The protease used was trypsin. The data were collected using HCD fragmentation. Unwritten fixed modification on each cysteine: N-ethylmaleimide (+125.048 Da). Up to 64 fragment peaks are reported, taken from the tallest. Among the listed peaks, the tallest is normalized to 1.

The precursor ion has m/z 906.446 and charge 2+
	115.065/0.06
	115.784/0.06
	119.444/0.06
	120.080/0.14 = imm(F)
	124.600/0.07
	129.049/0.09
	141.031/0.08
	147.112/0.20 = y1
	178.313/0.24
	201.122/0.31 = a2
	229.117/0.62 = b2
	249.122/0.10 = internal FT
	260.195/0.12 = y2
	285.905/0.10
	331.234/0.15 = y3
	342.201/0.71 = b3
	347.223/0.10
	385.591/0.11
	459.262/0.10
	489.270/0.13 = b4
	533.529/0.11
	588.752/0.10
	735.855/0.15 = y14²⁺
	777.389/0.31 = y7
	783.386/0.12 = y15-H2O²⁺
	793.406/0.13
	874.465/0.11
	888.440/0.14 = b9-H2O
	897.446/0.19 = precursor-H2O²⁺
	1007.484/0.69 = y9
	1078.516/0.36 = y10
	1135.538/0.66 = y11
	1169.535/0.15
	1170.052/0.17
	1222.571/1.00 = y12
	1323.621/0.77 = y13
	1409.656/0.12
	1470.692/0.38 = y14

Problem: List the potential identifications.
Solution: {"DIIFTSGATESNNMAIK": "confident, 99%"}

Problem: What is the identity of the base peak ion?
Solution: It is y12 at m/z 1222.571: the last 12 residues (SGATESNNMAIK), charge 1+.

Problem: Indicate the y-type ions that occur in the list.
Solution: y1, y2, y3, y7, y9, y10, y11, y12, y13 and y14.

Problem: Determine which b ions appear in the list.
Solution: b2, b3 and b4.